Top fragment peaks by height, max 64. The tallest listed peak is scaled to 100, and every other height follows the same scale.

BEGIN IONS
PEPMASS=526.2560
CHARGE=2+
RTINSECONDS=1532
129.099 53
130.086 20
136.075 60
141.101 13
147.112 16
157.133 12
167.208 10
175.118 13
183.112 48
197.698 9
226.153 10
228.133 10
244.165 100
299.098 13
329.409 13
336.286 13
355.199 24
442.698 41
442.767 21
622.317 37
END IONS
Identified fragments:
244.165,y2
136.075,imm Y
622.317,y5
355.199,y3-NH3
130.086,y1-NH3
147.112,y1
228.133,b2
Possible identities: {"LNDSYSQPK": "almost certain, 98%"}
Elemental formula: C45H70N12O17
Matched intensity: 50%
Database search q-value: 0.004
From protein: Major facilitator superfamily (MFS) profile domain-containing protein (HMPREF9195_00827, A0AA87NR37)
Precursor neutral mass: 1050.497 Da
Order not fixed by the main ion series: L1-N2, D3-S4, Y5-Q7

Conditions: Sample details: material: cell pellet. Cleaved with trypsin. The instrument used was Q Exactive.